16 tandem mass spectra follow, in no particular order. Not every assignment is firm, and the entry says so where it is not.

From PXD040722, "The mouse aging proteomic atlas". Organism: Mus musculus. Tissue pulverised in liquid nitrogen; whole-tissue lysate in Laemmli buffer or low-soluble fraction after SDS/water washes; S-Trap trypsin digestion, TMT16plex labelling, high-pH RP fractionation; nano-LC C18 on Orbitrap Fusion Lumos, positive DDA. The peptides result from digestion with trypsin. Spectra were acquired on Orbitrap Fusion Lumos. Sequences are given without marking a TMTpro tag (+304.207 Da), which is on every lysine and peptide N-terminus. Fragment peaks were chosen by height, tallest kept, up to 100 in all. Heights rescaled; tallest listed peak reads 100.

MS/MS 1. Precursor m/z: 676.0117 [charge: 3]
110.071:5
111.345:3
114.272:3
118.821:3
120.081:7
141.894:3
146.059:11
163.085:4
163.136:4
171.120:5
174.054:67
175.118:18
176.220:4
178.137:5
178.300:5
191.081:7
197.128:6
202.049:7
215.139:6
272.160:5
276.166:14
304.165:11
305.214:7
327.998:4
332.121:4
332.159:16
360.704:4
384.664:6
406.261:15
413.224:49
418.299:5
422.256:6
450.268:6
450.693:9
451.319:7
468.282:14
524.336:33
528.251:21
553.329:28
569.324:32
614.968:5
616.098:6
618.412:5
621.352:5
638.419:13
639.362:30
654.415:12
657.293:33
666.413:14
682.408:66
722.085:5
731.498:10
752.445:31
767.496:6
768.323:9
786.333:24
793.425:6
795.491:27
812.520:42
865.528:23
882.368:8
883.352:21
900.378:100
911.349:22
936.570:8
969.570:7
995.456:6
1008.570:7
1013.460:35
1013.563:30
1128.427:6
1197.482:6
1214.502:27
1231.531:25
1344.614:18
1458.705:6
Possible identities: unknown

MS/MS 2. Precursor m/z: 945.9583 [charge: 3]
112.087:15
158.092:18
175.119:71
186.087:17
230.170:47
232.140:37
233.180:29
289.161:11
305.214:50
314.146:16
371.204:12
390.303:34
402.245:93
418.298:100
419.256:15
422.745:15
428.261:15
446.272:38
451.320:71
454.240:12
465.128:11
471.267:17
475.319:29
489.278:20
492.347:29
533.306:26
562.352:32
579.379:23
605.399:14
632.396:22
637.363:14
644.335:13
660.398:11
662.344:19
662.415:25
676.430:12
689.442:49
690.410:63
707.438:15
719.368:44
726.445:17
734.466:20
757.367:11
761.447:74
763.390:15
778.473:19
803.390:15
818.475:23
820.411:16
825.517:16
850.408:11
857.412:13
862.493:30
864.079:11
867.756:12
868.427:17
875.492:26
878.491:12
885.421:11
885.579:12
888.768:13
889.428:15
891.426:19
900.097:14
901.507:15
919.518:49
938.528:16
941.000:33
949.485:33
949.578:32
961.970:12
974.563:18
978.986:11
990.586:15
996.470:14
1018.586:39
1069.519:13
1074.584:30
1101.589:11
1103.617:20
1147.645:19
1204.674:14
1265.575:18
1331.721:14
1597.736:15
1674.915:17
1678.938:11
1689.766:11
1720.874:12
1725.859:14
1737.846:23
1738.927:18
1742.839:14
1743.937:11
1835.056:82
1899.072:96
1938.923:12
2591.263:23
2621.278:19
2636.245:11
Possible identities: unknown

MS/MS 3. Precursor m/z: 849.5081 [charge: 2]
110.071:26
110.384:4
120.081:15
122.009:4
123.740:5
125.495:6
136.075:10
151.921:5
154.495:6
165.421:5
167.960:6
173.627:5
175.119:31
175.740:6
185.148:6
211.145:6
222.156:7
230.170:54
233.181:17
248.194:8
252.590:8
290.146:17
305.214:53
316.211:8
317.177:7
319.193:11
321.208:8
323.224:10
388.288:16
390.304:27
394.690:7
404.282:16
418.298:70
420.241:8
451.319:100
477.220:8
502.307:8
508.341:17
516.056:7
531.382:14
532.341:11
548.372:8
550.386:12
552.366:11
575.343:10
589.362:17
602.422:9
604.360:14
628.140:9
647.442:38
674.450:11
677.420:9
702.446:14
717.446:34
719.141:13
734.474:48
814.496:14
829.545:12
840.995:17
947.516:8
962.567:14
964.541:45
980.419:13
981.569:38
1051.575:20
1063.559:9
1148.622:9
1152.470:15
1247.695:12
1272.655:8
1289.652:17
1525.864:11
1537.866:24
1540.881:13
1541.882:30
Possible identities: {"LNGLFDSPVK": "98%"}
Monoisotopic mass: 1697.0009 Da
Precursor mass error: +0.4 ppm
Protein match: Semaphorin-6D (Sema6d, Q76KF0)
Location: 717-726
Stretches of unproven order: F5-D6
Peak identities: 120.081 (F immonium), 305.214 (cleaved tag), 390.304 (a1), 418.298 (b1), 451.319 (y1), 532.341 (b2), 550.386 (y2), 589.362 (b3), 647.442 (y3), 674.450 (a4), 702.446 (b4), 717.446 (y4-NH3), 734.474 (y4), 840.995 (prec-NH3++), 947.516 (b6-NH3), 964.541 (b6), 1051.575 (b7), 1148.622 (b8), 1247.695 (b9)

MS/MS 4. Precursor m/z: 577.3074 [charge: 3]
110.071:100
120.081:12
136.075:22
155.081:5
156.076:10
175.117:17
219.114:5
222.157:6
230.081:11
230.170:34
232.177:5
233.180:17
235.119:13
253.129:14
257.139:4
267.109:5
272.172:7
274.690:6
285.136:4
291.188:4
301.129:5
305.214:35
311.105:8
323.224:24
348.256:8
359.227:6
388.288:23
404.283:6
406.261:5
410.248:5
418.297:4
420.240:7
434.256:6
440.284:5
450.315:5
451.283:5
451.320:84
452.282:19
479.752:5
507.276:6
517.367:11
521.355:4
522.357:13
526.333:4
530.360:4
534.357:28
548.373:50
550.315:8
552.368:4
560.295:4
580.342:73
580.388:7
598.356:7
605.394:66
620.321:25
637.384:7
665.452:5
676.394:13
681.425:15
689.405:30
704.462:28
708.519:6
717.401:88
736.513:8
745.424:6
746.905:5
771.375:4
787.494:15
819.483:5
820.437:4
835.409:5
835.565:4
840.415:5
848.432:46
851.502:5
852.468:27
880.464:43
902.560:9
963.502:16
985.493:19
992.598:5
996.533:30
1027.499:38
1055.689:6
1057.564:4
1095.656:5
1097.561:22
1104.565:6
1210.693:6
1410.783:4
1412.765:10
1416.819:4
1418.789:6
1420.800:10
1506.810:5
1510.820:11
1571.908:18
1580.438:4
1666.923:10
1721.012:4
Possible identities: {"EDAVEHFM(ox)K": "70%"}
Peak identities: 110.071 (H immonium), 120.081 (F immonium), 305.214 (cleaved tag), 406.261 (a1), 434.256 (b1), 451.320 (y1), 534.357 (y2-CH4SO), 580.342 (y2-H2O), 598.356 (y2), 620.321 (b3), 681.425 (y3-CH4SO), 745.424 (y3), 820.437 (a5), 848.432 (b5), 985.493 (b6)

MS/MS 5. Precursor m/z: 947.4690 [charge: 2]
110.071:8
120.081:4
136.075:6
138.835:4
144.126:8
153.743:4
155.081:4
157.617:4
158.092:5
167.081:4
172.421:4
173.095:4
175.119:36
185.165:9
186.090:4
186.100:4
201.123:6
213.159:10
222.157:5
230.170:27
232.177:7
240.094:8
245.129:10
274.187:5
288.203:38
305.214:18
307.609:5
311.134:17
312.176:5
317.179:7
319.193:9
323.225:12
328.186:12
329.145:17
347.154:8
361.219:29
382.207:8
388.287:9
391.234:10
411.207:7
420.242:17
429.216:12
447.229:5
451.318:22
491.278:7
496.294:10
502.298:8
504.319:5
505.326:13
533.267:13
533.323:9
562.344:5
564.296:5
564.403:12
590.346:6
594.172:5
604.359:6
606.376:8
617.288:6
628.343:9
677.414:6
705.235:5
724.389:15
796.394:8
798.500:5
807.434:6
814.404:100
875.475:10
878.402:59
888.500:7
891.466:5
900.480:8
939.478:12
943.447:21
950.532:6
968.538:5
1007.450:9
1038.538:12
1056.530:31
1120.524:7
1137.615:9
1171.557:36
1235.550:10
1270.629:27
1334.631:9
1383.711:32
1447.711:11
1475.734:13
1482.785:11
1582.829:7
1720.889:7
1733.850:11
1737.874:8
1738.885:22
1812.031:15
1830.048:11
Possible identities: unidentified

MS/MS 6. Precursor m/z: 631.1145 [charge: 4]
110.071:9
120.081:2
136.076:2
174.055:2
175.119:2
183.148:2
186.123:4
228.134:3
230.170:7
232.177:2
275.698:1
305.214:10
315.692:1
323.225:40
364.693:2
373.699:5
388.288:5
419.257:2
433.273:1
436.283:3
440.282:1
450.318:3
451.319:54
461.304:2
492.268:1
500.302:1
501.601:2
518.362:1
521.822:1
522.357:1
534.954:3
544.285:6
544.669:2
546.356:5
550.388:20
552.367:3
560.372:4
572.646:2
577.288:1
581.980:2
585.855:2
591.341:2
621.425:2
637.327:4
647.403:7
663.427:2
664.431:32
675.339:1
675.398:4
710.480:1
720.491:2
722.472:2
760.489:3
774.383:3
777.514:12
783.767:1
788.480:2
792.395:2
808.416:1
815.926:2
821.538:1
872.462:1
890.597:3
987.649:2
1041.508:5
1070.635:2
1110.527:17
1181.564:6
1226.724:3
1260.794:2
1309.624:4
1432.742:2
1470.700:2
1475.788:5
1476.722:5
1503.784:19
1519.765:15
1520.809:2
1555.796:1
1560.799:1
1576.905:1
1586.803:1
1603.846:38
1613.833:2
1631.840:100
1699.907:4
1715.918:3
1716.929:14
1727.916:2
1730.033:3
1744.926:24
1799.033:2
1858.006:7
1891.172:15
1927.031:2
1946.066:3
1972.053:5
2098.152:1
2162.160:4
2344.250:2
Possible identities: no reliable match

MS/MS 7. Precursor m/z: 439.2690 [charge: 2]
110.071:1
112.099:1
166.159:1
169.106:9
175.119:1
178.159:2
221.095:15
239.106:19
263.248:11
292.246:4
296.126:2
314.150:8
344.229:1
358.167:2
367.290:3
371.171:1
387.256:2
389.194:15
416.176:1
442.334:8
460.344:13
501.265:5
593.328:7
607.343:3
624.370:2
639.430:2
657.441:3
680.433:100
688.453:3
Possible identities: no reliable match

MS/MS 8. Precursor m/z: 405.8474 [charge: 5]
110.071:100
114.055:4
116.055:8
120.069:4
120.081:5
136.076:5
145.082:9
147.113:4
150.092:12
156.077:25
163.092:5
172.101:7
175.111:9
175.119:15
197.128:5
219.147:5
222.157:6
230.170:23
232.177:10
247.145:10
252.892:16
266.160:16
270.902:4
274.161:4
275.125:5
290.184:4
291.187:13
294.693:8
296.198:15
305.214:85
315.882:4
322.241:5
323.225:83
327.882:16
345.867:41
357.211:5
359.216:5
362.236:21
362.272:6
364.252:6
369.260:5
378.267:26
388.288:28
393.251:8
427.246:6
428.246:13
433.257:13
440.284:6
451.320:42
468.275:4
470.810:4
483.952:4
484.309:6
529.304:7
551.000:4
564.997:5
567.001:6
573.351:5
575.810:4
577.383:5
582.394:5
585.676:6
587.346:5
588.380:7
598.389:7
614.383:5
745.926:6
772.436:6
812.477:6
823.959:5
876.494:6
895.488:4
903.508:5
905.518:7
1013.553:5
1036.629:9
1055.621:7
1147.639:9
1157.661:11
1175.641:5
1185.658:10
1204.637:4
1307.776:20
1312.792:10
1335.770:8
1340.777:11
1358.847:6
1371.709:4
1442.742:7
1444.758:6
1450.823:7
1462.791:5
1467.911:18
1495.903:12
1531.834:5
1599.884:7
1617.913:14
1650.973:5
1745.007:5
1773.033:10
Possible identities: no reliable match

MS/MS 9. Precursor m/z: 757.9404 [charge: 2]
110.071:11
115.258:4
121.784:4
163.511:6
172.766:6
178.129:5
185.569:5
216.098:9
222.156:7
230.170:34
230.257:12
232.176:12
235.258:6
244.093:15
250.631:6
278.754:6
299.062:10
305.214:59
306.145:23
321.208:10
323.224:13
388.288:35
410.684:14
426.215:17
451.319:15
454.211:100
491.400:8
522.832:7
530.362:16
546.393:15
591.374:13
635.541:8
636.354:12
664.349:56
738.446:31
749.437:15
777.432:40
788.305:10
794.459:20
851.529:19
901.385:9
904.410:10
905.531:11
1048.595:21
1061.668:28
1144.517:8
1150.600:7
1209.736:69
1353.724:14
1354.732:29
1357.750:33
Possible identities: no reliable match

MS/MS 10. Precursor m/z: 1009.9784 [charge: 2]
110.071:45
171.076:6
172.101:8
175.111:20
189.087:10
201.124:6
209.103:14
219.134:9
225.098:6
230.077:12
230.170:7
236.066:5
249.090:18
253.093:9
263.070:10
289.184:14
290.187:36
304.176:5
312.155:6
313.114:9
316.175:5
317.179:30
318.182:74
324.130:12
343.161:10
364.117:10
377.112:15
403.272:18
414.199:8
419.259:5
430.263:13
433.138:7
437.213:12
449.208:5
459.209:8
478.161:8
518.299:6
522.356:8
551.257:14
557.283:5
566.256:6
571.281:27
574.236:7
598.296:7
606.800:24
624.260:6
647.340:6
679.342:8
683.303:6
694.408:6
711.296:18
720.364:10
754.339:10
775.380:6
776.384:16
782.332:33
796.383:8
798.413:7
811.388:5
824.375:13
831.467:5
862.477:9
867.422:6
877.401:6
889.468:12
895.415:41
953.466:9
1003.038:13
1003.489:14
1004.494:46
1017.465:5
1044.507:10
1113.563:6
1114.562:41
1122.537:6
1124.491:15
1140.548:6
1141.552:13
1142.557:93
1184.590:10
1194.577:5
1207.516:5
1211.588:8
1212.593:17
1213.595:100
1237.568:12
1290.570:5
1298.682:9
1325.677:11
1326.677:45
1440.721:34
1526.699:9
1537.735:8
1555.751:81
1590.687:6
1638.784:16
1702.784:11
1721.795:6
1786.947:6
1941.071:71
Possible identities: no reliable match

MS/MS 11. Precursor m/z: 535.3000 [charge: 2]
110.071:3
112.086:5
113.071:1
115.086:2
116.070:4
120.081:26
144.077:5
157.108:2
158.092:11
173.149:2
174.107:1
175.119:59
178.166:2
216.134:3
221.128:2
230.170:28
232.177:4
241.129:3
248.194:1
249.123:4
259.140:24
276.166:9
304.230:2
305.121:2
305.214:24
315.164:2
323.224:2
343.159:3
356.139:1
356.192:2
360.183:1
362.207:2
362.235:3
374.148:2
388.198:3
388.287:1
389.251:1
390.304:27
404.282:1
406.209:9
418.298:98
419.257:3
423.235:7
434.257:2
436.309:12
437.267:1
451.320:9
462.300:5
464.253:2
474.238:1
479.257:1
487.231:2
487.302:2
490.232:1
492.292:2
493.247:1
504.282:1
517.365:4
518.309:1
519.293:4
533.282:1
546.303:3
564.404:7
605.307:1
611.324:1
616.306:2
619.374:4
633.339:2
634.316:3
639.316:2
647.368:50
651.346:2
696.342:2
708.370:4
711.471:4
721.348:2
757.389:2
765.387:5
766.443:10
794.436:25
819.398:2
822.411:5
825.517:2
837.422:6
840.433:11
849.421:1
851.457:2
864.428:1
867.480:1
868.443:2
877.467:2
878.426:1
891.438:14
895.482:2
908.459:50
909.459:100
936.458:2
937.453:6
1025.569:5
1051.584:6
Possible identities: {"GGDLFTR": "60%"}
Peak identities: 112.086 (R-NH3 immonium), 120.081 (F immonium), 157.108 (y1-H2O), 158.092 (y1-NH3), 175.119 (y1), 259.140 (y2-NH3), 276.166 (y2), 305.214 (cleaved tag), 362.207 (int. LFT), 362.235 (b1), 406.209 (y3-NH3), 419.257 (b2), 423.235 (y3), 518.309 (y4-H2O), 519.293 (y4-NH3), 619.374 (a4), 633.339 (y5-H2O), 634.316 (y5-NH3), 647.368 (b4), 651.346 (y5), 708.370 (y6), 766.443 (a5), 794.436 (b5), 877.467 (b6-H2O), 895.482 (b6)

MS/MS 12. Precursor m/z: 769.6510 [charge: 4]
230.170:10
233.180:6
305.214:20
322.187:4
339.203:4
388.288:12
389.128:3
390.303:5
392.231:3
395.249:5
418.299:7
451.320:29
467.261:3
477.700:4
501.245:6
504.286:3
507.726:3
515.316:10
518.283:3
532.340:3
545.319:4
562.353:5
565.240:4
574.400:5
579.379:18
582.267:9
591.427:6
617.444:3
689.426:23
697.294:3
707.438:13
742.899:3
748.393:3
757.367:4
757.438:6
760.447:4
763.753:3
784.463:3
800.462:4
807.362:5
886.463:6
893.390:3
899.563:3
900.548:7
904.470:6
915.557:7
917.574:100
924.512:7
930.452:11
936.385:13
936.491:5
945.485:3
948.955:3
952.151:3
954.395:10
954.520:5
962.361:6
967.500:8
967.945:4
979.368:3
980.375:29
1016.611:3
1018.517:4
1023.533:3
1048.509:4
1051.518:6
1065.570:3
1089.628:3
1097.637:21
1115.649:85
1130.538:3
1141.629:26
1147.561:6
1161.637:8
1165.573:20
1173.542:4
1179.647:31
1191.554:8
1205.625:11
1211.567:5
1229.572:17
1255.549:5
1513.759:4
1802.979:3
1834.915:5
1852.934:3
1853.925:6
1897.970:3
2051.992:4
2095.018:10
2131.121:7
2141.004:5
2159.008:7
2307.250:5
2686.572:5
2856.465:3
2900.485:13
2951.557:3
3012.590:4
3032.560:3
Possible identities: unassigned

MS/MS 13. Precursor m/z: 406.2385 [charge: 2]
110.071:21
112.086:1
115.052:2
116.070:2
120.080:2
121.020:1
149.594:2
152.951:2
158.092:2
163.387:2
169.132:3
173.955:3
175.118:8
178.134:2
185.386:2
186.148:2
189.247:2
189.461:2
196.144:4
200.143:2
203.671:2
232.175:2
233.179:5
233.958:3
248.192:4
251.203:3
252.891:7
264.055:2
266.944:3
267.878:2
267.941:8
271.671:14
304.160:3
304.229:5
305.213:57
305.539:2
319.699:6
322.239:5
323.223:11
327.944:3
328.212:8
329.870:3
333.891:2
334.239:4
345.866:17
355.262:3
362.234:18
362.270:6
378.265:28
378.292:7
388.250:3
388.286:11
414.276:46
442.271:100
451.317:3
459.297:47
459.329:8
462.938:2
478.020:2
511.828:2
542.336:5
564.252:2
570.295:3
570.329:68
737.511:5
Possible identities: unassigned

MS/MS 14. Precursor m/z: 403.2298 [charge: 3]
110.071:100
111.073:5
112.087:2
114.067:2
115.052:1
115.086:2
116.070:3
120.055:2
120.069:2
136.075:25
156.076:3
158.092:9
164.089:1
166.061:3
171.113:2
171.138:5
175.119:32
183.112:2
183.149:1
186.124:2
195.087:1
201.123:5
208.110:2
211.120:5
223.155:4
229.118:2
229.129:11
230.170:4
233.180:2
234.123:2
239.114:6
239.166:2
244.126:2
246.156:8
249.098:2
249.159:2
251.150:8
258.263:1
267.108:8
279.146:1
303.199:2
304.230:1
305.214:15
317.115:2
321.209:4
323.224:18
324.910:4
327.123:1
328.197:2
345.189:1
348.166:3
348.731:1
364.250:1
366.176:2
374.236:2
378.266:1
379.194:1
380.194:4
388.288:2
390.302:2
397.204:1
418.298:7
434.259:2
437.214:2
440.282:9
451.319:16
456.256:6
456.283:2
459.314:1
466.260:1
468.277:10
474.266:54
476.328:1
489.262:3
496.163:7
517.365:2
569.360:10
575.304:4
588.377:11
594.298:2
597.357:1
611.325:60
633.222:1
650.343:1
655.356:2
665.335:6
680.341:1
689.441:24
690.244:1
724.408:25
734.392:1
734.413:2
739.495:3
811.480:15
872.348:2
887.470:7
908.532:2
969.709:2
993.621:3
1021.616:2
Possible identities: no peptide assigned

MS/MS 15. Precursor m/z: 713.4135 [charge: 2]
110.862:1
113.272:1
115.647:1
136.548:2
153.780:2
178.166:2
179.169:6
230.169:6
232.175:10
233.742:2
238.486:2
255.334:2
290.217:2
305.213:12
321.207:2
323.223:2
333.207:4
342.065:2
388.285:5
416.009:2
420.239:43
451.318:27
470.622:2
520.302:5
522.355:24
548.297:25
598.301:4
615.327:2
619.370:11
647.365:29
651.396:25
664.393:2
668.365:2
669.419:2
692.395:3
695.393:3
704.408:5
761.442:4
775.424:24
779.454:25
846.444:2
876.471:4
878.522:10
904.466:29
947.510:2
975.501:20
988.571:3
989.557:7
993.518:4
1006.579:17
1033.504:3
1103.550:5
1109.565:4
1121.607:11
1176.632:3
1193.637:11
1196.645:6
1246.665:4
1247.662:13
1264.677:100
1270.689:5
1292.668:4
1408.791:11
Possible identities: no reliable match

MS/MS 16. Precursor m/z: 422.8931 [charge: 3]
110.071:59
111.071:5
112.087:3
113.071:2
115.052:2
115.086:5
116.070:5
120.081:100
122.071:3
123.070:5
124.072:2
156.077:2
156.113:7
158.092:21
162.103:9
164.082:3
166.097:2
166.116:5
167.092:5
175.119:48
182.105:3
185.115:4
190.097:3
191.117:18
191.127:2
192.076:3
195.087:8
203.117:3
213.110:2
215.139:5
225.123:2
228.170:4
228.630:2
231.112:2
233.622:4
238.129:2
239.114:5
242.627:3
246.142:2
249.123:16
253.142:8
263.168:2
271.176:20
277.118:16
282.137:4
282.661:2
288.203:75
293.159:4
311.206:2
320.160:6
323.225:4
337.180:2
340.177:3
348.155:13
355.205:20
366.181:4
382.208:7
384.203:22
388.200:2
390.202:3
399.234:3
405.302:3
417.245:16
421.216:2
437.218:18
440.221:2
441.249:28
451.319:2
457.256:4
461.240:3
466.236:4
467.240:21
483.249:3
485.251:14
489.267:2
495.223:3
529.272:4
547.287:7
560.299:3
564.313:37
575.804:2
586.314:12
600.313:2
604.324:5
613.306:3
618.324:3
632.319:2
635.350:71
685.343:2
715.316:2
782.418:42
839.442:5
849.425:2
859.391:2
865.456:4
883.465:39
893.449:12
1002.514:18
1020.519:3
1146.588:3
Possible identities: none found